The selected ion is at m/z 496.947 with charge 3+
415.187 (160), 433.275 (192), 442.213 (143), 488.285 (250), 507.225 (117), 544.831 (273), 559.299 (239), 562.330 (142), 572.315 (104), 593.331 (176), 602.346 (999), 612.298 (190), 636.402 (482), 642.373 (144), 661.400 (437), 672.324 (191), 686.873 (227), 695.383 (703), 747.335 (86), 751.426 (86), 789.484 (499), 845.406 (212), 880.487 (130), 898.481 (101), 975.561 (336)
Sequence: VWDLWKVEGTKK [almost certain, 99%]
PTMs: none; Formula: C71H109N17O18; Theoretical neutral mass: 1487.8136 Da; Share of listed intensity explained: 64%; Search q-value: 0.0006; Measured neutral mass: 1487.819 Da
Matched peaks:
433.275	y4
488.285	y8 2+
544.831	y9 2+
562.330	y5
593.331	y10-H2O 2+
602.346	y10 2+
661.400	y6
686.873	y11-NH3 2+
695.383	y11 2+
789.484	y7
975.561	y8

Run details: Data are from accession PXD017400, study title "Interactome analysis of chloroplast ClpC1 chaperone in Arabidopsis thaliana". This one is from Arabidopsis thaliana. Sample conditions: material: rosette leaf, StrepTactin affinity eluate. Cleavage enzyme: trypsin. What were the spectra measured on? Q Exactive.